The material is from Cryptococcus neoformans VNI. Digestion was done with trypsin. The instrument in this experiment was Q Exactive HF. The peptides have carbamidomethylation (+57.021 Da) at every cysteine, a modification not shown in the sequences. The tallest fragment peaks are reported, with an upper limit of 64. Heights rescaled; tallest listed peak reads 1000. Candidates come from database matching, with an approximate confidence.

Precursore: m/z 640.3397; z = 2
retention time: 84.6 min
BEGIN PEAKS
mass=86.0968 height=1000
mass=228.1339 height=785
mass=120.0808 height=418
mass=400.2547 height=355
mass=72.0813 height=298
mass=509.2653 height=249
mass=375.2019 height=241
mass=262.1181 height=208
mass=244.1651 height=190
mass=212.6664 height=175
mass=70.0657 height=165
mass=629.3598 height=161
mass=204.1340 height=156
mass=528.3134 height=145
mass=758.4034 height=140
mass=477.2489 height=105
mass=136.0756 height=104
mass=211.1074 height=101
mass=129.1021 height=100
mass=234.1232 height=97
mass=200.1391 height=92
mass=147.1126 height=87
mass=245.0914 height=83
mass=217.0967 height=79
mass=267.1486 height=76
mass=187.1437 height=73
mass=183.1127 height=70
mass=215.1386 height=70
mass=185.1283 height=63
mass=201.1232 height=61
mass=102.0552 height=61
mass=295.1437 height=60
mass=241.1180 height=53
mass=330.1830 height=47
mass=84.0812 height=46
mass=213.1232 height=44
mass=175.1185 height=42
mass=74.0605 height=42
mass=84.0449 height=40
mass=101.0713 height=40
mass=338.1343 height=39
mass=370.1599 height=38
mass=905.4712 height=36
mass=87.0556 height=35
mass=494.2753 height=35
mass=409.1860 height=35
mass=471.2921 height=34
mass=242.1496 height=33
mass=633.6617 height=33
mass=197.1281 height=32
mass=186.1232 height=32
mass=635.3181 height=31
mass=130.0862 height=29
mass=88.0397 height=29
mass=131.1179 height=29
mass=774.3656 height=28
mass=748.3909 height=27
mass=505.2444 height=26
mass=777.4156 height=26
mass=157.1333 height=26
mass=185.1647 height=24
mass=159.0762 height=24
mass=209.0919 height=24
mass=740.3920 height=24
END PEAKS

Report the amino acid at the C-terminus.
K, lysine.

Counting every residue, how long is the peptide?
Residue count: 12.

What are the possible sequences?
LNFFETGAPVGK
Est. probability: 99%

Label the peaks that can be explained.
70.0657 -> imm P, 72.0813 -> imm V, 74.0605 -> imm T, 84.0449 -> imm E-H2O, 84.0812 -> imm K-NH3, 86.0968 -> imm L/I, 87.0556 -> imm N, 102.0552 -> imm E, 120.0808 -> imm F, 129.1021 -> y1-H2O, 130.0862 -> y1-NH3, 147.1126 -> y1, 159.0762 -> int TG, 186.1232 -> y2-H2O, 197.1281 -> int PV, 200.1391 -> a2, 204.1340 -> y2, 211.1074 -> b2-NH3, 228.1339 -> b2, 234.1232 -> int NF-CO, 262.1181 -> int NF, 267.1486 -> int FF-CO, 295.1437 -> int FF, 375.2019 -> b3, 400.2547 -> y4, 409.1860 -> int NFF, 471.2921 -> y5, 505.2444 -> b4-NH3, 528.3134 -> y6, 629.3598 -> y7, 740.3920 -> y8-H2O, 758.4034 -> y8, 905.4712 -> y9

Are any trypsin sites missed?
None.

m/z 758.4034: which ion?
m/z 758.4034 is labelled y8, which refers to the last 8 residues (ETGAPVGK), charge 1+.

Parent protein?
Nucleolar protein 56 (CNAG_02209, J9VQB5), residues 417 to 428.